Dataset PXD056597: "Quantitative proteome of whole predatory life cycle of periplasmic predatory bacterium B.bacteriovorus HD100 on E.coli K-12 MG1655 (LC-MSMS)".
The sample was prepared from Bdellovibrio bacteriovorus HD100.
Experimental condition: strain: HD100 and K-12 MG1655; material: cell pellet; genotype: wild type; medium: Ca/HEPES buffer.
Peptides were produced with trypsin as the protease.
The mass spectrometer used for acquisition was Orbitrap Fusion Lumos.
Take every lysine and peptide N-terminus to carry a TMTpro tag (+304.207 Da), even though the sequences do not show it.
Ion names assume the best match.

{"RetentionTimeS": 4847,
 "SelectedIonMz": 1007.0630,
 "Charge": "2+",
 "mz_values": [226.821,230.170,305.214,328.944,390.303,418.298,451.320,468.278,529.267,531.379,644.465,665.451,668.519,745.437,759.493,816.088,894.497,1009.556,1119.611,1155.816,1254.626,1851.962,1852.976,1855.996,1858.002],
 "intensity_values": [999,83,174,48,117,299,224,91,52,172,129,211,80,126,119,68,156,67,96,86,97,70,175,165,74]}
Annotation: 451.320 [y(1) +K], 665.451 [y(3) +TL], 1009.556 [y(6) +DND], 1254.626 [y(8) +NM], 418.298 [b(1) +I], 531.379 [b(2) +L], 644.465 [b(3) +L], 759.493 [b(4) +D], 1119.611 [b(7) +NMD], 390.303 [a(1)], 305.214 [intact tag]
Possible identities:
- ILLDNMDNDTLK | 99%
Modifications: only the fixed ones | Chemical formula: C75[13C]14H151N17[15N]4O28S | Calculated monoisotopic mass: 2012.1109 Da | Cleavages seen: 8 of 11 | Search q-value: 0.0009 | From protein: Probable nicotinate-nucleotide pyrophosphorylase [carboxylating] (nadC, Q6MJL3) | Residues: 207-218 | Order taken from the database: N5-M6, N8-D9, T10-L11